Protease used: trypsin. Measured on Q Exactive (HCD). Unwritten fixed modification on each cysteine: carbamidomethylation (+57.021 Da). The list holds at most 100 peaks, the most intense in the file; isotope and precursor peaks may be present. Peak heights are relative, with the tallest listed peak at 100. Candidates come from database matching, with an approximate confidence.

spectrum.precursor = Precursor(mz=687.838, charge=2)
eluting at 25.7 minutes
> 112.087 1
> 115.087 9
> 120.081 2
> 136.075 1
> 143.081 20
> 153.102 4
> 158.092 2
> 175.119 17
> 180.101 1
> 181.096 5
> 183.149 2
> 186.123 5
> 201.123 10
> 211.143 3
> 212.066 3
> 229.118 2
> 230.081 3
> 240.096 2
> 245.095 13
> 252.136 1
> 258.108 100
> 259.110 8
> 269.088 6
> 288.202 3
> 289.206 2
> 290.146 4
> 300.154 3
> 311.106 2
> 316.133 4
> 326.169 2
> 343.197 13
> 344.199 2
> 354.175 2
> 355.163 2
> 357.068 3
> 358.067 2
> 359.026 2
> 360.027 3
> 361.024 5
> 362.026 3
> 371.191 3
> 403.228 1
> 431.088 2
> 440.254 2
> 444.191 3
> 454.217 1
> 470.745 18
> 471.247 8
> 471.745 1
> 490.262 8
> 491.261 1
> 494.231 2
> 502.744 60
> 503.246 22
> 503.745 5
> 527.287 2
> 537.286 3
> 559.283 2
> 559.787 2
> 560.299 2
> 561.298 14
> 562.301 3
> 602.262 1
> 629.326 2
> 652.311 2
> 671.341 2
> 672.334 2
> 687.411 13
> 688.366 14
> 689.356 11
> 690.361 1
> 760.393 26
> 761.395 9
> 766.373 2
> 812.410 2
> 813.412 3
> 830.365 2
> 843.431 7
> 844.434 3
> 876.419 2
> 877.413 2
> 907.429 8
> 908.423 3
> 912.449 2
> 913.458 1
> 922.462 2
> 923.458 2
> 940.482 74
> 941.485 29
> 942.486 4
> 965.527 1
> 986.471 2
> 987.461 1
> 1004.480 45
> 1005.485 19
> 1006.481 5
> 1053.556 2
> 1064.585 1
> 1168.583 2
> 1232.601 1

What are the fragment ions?
y1 +R 175.12
y2 +D 290.15
y3 +I 403.23
y4 +S 490.26
y5 +A 561.30
y7 +AQ 760.39
y8 +M(ox) 907.43
y8(2+) 454.22
y9 +P 1004.48
y9(2+) 502.74
y10(2+) +L 559.28
y11 +D 1232.60
y12(2+) +A 652.31
b2 +AA 143.08
b3 +D 258.11
b4 +L 371.19
y1-NH3 158.09
y6-H2O 671.34
y6-NH3 672.33
y8-CH4SO 843.43
y9-CH4SO 940.48
y9-H2O 986.47
y9-NH3 987.46
y9-CH4SO(2+) 470.75
y9-NH3(2+) 494.23
y10-CH4SO(2+) 527.29
b3-H2O 240.10
a2 115.09
a4 343.20
internal LP-CO 183.15
internal SI 201.12
internal LP 211.14
internal DL 229.12
internal PM(ox) 245.10
internal ADL 300.15
internal PM(ox)A 316.13
internal DLP 326.17
internal PM(ox)AQ 444.19
internal PM(ox)AQAS 602.26
Imm-R-NH3 112.09
b3 isotope 259.11
a4 isotope 344.20
y9-CH4SO(2+) isotope 471.25
y9-CH4SO(2+) 2nd isotope 471.75
y4 isotope 491.26
y9(2+) isotope 503.25
y9(2+) 2nd isotope 503.75
y10(2+) isotope 559.79
y5 isotope 562.30
y7 isotope 761.40
y8-CH4SO isotope 844.43
y9-CH4SO isotope 941.49
y9-CH4SO 2nd isotope 942.49
y9 isotope 1005.49
y9 2nd isotope 1006.48

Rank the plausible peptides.
1) AADLPM(ox)AQASIDR (confidence 99%)